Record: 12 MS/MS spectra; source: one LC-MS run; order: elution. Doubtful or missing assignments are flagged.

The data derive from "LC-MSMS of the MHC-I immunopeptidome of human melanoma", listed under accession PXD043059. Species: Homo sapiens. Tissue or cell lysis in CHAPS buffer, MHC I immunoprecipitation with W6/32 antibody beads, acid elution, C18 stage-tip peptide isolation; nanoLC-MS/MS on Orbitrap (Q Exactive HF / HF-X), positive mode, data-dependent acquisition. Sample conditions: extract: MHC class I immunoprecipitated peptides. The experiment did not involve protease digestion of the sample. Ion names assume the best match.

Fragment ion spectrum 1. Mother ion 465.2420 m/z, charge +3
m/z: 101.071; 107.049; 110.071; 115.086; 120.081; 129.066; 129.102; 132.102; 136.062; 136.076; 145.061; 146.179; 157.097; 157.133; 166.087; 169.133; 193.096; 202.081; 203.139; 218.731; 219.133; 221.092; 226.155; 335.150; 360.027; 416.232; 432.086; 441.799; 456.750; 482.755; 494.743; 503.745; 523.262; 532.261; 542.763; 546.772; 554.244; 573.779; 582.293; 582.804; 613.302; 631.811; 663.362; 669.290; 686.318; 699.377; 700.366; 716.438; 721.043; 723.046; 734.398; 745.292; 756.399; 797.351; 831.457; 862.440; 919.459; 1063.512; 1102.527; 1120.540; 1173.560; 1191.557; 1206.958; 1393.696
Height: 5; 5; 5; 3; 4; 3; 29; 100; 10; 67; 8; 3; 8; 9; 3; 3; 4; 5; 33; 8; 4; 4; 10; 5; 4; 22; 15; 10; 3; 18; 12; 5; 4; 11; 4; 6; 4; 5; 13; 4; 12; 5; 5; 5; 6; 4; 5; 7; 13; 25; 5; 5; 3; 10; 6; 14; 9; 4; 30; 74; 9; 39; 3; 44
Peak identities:
int(GA-CO)	101.071
int(GA)	129.066
y(1)	132.102
imm Y	136.076
int(GS)	145.061
int(GY-CO)	193.096
int(SGG)	202.081
y(2)	203.139
int(GY)	221.092
b(2)	226.155
b(11)-H2O++	494.743
b(11)++	503.745
b(12)-H2O++	523.262
b(12)++	532.261
b(15)++	631.811
b(8)	699.377
b(9)	862.440
b(10)	919.459
b(12)	1063.512
b(13)-H2O	1102.527
b(13)	1120.540
b(14)-H2O	1173.560
b(14)	1191.557
p	1393.696
What it could be:
  KPKGSSGGYGSGGAAL (98%)
Modifications: none
Formula: C59H96N18O21
Calculated monoisotopic mass: 1392.6997 Da
Bond coverage: 9 of 15
Taxon: Homo sapiens

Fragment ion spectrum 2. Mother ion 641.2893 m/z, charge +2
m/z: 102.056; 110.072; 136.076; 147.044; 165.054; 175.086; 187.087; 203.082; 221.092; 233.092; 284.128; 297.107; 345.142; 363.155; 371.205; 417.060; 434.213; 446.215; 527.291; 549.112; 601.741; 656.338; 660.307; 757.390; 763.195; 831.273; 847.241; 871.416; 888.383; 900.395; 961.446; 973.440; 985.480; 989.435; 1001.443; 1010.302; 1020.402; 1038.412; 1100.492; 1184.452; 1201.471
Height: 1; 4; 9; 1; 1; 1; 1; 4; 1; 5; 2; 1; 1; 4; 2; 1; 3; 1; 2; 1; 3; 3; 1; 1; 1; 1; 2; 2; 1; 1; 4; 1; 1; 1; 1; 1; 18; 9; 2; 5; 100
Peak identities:
imm E	102.056
imm Y	136.076
y(2)	297.107
b(4)	527.291
b(5)	656.338
b(6)	757.390
b(7)	871.416
b(8)	985.480
b(9)	1100.492
What it could be:
  RQLEETNNDY (90%)
Modifications: none
Formula: C52H80N16O22
Calculated monoisotopic mass: 1280.5633 Da
Bond coverage: 6 of 9
Taxon: Homo sapiens

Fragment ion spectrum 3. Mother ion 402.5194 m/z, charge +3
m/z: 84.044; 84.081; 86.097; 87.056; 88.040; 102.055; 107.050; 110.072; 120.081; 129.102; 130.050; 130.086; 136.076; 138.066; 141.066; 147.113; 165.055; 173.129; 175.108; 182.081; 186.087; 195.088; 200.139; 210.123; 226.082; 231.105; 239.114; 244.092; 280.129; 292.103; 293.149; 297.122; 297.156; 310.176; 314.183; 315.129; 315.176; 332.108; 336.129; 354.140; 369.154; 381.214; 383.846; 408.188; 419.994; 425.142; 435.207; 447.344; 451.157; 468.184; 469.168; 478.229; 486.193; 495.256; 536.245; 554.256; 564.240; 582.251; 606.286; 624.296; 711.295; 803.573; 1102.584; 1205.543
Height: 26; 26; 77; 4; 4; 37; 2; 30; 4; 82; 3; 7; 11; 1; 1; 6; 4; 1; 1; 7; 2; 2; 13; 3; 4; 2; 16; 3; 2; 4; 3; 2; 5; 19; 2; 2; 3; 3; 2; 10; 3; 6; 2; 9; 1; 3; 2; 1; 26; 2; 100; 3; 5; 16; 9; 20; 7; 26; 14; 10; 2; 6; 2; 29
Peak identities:
imm E-H2O	84.044
imm K-NH3	84.081
imm L/I	86.097
imm N	87.056
imm D	88.040
imm E	102.055
imm H	110.072
imm Y	136.076
y(1)	182.081
int(NA)	186.087
int(AK)	200.139
b(4)-H2O++	226.082
b(2)	239.114
int(EN)	244.092
y(2)-NH3	293.149
y(2)	310.176
int(NAK)	314.183
int(ENA)	315.129
int(TDD)	332.108
b(3)-H2O	336.129
b(3)	354.140
y(3)	381.214
b(4)-H2O	451.157
b(4)	469.168
y(4)-NH3	478.229
y(4)	495.256
a(5)	554.256
b(5)-H2O	564.240
b(5)	582.251
y(5)-H2O	606.286
y(5)	624.296
b(6)	711.295
p	1205.543
What it could be:
  HTDDIENAKY (99%)
Modifications: none
Formula: C51H76N14O20
Calculated monoisotopic mass: 1204.5360 Da
Bond coverage: 8 of 9
Taxon: Homo sapiens

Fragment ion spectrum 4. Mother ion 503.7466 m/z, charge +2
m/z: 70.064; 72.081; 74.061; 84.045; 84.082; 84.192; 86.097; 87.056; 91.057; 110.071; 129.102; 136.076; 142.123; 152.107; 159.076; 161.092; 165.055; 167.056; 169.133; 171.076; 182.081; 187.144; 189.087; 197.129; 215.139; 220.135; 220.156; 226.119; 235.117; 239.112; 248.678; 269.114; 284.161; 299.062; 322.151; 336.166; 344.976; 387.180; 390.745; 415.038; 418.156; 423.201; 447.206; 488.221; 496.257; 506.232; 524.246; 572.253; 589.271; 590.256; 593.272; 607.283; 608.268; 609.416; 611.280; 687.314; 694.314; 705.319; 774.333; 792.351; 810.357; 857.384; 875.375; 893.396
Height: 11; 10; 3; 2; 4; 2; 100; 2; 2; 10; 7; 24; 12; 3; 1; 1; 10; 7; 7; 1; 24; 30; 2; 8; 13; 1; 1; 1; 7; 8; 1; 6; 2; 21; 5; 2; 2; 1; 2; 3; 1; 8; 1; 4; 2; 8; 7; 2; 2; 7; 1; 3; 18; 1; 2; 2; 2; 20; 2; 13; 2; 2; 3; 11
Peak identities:
imm P	70.064
imm T	74.061
imm L/I	86.097
imm H	110.071
imm Y	136.076
int(TS-CO)	161.092
int(TS-H2O)	171.076
y(1)	182.081
a(2)	187.144
int(TS)	189.087
b(2)-H2O	197.129
b(2)	215.139
int(PH)	235.117
int(HT)	239.112
y(2)	269.114
b(3)-H2O	284.161
int(SPH)	322.151
int(PHT)	336.166
int(TSPH)	423.201
y(8)++	447.206
int(PHTTS)	524.246
y(5)-H2O	590.256
y(5)	608.268
y(6)-H2O	687.314
y(6)	705.319
y(7)	792.351
y(8)	893.396
What it could be:
  ITSPHTTSY (99%)
Modifications: none
Formula: C44H67N11O16
Calculated monoisotopic mass: 1005.4767 Da
Bond coverage: 6 of 8
Taxon: Homo sapiens

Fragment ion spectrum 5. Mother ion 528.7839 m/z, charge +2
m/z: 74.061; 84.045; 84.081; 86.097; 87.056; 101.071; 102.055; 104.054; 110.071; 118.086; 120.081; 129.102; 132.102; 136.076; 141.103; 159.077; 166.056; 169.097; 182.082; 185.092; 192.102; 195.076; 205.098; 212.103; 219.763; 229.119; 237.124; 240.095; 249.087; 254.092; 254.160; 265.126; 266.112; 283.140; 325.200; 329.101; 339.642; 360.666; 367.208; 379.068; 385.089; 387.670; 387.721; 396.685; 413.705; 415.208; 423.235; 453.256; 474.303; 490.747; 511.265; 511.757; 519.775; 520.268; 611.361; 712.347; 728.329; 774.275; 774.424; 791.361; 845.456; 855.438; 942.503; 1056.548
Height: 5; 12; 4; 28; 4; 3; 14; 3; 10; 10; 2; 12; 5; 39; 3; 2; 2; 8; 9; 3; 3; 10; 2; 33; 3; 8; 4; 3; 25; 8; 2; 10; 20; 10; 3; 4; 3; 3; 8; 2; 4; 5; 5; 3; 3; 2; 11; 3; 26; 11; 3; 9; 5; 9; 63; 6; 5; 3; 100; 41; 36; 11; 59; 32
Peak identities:
imm L/I	86.097
a(1)	87.056
imm H	110.071
y(1)	132.102
imm Y	136.076
int(PA-CO)	141.103
int(PA)	169.097
b(2)-NH3	195.076
b(2)	212.103
b(3)-H2O	265.126
b(3)-NH3	266.112
b(3)	283.140
y(6)++	387.721
b(7)++	413.705
y(7)++	423.235
y(4)	474.303
p-H2O++	519.775
p-NH3++	520.268
y(5)	611.361
int(PAYHSR)	712.347
y(6)	774.424
y(7)	845.456
y(8)	942.503
What it could be:
  NPAYHSRVL (99%)
Modifications: none
Formula: C47H73N15O13
Calculated monoisotopic mass: 1055.5512 Da
Bond coverage: 7 of 8

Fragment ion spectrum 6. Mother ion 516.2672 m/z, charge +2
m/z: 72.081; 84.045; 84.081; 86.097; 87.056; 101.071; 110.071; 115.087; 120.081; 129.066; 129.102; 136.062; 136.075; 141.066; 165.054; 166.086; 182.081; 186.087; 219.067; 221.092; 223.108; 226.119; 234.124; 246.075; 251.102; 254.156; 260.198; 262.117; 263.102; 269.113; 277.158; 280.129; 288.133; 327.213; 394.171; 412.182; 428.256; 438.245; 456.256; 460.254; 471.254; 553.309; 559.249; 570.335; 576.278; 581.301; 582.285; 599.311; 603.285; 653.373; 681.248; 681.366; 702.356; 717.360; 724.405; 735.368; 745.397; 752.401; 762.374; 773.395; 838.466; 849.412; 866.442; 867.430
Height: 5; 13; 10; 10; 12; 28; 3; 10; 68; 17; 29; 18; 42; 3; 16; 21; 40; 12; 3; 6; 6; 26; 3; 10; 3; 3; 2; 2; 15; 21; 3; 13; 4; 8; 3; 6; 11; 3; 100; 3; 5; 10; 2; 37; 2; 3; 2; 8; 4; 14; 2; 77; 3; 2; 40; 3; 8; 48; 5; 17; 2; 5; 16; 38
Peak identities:
imm V	72.081
imm E-H2O	84.045
imm N	87.056
imm Q	101.071
imm F	120.081
y(1)	166.086
int(AN)	186.087
int(PQ)	226.119
y(2)-H2O	262.117
y(2)-NH3	263.102
b(5)++	277.158
y(2)	280.129
b(3)	327.213
b(4)-H2O	438.245
b(4)	456.256
b(5)	553.309
y(5)-NH3	559.249
y(5)	576.278
a(6)	653.373
b(6)	681.366
a(7)	724.405
b(7)	752.401
b(8)-NH3	849.412
b(8)	866.442
What it could be:
  RVAEPQANF (99%)
Modifications: none
Formula: C45H70N14O14
Calculated monoisotopic mass: 1030.5196 Da
Bond coverage: 6 of 8
Taxon: Homo sapiens

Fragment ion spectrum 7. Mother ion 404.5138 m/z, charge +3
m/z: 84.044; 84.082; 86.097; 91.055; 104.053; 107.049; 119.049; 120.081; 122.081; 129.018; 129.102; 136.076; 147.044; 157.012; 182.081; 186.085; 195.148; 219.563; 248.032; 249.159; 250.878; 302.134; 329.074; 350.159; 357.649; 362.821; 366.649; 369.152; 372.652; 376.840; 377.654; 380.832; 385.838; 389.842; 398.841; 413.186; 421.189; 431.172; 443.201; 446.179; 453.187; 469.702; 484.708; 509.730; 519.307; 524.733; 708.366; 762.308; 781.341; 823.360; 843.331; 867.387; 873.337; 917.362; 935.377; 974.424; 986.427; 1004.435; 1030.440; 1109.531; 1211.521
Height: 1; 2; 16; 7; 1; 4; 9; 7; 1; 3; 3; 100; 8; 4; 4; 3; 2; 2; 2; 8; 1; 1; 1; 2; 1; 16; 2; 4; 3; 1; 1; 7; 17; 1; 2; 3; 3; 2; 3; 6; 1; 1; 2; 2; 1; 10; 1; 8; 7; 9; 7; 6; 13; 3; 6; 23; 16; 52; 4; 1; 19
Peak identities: no ion series assigned
What it could be: no reliable match

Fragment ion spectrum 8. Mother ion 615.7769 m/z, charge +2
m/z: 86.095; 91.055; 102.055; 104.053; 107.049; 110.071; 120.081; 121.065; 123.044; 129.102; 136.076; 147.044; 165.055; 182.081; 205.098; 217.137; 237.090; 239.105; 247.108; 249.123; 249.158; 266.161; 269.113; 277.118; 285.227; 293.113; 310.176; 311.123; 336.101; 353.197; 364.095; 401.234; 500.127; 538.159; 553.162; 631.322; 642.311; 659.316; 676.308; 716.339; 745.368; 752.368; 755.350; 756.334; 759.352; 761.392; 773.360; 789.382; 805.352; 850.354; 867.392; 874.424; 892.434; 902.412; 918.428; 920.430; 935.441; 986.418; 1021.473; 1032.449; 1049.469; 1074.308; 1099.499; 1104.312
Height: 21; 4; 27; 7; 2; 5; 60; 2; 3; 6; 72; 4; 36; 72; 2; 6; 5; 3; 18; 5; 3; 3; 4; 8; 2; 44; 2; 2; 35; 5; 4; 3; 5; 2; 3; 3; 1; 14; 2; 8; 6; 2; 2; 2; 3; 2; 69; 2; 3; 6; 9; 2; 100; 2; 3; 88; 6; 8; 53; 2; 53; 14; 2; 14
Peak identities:
imm L/I	86.095
imm E	102.055
imm M	104.053
imm F	120.081
imm Y	136.076
y(1)	182.081
int(GF)	205.098
a(2)	217.137
int(FE-CO)	249.123
int(FE)	277.118
y(2)-H2O	293.113
y(2)	311.123
b(3)	401.234
a(5)	631.322
b(5)	659.316
b(6)	716.339
a(7)	745.368
b(7)-H2O	755.350
b(7)-NH3	756.334
b(7)	773.360
a(8)	892.434
b(8)-H2O	902.412
b(8)	920.430
y(8)	986.418
a(9)	1021.473
b(9)-NH3	1032.449
b(9)	1049.469
y(9)	1099.499
What it could be:
  MLREEGGFEY (99%)
Modifications: none
Formula: C54H79N13O18S
Calculated monoisotopic mass: 1229.5387 Da
Bond coverage: 8 of 9
Taxon: Homo sapiens

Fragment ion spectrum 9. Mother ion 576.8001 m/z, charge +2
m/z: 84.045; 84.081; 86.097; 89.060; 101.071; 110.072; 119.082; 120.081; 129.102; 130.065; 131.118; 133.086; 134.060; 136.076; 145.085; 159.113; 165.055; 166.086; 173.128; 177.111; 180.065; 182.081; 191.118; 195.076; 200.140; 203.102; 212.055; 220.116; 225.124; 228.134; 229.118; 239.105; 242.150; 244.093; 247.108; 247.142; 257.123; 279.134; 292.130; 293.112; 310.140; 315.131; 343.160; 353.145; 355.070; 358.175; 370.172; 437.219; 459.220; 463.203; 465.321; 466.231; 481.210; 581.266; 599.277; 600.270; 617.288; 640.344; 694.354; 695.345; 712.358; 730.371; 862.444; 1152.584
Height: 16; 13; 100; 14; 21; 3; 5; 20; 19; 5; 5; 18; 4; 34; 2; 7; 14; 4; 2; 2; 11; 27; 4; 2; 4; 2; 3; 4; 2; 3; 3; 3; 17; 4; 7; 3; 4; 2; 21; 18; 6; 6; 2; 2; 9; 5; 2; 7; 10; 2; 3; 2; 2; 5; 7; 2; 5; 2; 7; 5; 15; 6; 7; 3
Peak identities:
imm Q-NH3	84.045
imm L/I	86.097
imm Q	101.071
imm Y	136.076
y(1)	182.081
y(2)-H2O	292.130
y(2)-NH3	293.112
y(2)	310.140
b(3)	358.175
b(6)-H2O	599.277
b(6)-NH3	600.270
b(6)	617.288
b(7)-H2O	712.358
b(7)	730.371
p	1152.584
What it could be:
  TQQGTTILQY (95%)
Modifications: none
Formula: C50H81N13O18
Calculated monoisotopic mass: 1151.5823 Da
Bond coverage: 5 of 9
Taxon: Homo sapiens

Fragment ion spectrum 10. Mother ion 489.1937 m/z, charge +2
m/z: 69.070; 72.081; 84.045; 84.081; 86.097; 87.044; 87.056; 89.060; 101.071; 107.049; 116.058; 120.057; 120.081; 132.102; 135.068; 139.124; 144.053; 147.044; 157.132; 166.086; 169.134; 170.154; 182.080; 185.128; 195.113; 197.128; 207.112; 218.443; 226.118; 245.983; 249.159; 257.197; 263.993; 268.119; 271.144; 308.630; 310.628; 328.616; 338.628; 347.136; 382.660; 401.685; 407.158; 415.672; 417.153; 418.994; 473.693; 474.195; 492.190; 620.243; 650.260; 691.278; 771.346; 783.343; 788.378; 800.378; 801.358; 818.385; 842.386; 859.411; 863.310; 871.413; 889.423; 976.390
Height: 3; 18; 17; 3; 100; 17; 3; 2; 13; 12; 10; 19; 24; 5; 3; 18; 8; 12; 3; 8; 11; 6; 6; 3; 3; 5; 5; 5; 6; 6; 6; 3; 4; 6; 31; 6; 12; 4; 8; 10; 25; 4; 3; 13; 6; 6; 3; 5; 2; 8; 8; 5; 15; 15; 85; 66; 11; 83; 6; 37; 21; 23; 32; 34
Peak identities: no ion series assigned
What it could be: no peptide assigned

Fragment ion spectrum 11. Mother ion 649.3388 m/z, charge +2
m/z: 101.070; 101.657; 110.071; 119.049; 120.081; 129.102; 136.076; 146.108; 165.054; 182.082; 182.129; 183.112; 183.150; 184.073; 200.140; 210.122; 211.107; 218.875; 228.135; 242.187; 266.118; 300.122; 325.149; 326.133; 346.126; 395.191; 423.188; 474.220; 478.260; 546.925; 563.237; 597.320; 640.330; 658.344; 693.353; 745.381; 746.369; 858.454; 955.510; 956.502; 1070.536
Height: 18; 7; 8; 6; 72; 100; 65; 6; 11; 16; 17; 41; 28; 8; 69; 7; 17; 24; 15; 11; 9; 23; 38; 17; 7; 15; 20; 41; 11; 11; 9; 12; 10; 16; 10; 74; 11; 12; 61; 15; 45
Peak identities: no ion series assigned
What it could be: no confident match

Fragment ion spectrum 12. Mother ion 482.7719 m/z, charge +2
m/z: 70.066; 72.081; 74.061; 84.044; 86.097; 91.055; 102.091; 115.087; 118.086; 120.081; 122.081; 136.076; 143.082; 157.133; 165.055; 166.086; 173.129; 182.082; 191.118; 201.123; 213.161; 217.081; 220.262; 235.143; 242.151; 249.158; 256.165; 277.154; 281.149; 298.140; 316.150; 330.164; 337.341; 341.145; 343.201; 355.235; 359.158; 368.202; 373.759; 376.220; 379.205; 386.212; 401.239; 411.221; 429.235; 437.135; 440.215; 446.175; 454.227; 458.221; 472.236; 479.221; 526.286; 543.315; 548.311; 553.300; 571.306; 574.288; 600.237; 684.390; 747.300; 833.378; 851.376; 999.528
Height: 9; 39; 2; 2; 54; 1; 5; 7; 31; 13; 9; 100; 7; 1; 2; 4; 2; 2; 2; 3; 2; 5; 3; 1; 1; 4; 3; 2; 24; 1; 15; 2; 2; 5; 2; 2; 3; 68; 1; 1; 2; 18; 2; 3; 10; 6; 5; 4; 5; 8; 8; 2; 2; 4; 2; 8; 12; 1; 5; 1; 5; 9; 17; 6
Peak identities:
imm V	72.081
imm E-H2O	84.044
imm L/I	86.097
a(2)	115.087
y(1)	118.086
imm Y	136.076
b(2)	143.082
int(IS-CO)	173.129
int(IS)	201.123
int(VL)	213.161
int(SE)	217.081
int(LY-CO)	249.158
b(3)	256.165
int(LY)	277.154
y(2)	281.149
int(SEV-H2O)	298.140
int(SEV)	316.150
int(ISE)	330.164
b(4)	343.201
y(3)-H2O	376.220
int(ISEV)	429.235
b(5)-H2O	454.227
b(5)	472.236
a(6)	543.315
b(6)-H2O	553.300
b(6)	571.306
b(7)	684.390
What it could be:
  AAISEVLYV (99%)
Modifications: none
Formula: C45H73N9O14
Calculated monoisotopic mass: 963.5277 Da
Bond coverage: 7 of 8
Taxon: Homo sapiens